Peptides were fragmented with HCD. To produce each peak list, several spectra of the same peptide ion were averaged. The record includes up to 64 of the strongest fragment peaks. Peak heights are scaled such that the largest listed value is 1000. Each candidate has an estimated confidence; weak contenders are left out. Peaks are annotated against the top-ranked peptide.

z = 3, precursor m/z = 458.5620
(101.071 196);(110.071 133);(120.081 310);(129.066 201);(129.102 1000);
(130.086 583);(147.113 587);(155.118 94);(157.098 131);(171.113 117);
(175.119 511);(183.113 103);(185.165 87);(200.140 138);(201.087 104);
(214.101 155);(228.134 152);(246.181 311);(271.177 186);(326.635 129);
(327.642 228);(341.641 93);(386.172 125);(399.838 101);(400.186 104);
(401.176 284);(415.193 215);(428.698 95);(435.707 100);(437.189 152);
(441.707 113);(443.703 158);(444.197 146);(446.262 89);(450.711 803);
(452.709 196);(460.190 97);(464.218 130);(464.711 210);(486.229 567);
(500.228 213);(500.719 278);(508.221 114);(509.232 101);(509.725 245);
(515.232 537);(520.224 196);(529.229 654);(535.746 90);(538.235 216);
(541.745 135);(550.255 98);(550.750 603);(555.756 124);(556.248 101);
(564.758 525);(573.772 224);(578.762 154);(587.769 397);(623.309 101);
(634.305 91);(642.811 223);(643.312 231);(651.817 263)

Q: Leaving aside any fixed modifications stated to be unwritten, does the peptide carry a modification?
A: Yes, namely a potassium ion in place of a proton on E5.

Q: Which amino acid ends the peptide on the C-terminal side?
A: Lysine, i.e. K.

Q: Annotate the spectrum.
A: 147.113 y1, 246.181 y2, 446.262 y4, 573.772 y10(2+), 623.309 y11(2+), 651.817 y12(2+), 129.066 b2, 228.134 b3, 508.221 b5, 129.102 y1-H2O, 130.086 y1-NH3, 642.811 y12-H2O(2+), 643.312 y12-NH3(2+), 101.071 a2, 200.140 a3, 120.081 immonium F

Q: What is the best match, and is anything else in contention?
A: AGVLESSFVAEVK and a potassium ion in place of a proton (+37.956 Da), position not fixed by the fragments
Probability: 99%

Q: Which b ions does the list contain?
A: b2, b3 and b5.

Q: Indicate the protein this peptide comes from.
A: Ketol-acid reductoisomerase (NADP(+)) (ilvC, P05793), residues 203 to 215.

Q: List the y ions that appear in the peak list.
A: y1, y2, y4, y10, y11 and y12.

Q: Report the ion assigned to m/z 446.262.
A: Ion y4 is the peak at m/z 446.262: the last 4 residues (AEVK), charge 1+.